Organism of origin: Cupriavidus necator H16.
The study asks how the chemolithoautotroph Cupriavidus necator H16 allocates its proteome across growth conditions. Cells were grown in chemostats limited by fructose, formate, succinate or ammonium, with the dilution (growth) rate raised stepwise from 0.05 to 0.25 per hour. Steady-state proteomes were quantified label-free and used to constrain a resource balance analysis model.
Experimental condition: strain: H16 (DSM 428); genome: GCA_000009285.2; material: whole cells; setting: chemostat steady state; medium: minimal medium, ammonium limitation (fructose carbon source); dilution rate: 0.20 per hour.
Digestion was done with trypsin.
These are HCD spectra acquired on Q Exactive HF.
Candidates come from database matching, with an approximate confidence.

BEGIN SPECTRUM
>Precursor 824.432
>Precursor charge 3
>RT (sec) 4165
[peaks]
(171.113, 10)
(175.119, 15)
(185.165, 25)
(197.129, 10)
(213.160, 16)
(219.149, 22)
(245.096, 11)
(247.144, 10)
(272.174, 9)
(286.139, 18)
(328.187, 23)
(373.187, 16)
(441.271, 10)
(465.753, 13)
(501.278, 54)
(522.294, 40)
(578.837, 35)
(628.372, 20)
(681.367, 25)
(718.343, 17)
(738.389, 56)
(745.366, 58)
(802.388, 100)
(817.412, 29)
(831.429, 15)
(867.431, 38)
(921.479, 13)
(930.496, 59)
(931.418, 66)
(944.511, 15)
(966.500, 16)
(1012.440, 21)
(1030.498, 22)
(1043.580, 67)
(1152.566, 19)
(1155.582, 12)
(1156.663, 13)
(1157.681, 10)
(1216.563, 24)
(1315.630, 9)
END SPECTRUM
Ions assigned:
ion	m/z
int. AV	171.113
y1	175.119
a2	185.165
b2	213.160
int. PM(+15.99)	245.096
int. VDA	286.139
int. LVD	328.187
y6^2	373.187
int. LLVD	441.271
y4	501.278
y6-CH4SO	681.367
b7	718.343
y7-CH4SO	738.389
y6	745.366
y7	802.388
b8	817.412
y8-CH4SO	867.431
b9	930.496
y9-CH4SO	966.500
y9	1030.498
b10	1043.580
y11-CH4SO	1152.566
b11	1156.663
y11	1216.563
y12	1315.630
Sequence: VLSM(+15.99)VDGVLLLVDAVEGPM(+15.99)PQTR [very high]
Elemental formula: C107H183N27O35S2; Monoisotopic mass: 2470.2811 Da; Bonds covered: 12 of 22; Neutral mass: 2470.274 Da; Order not fixed by the main ion series: V1-L2, S3-G7, D13-A14, V15-E16, P18-M19, P20-T22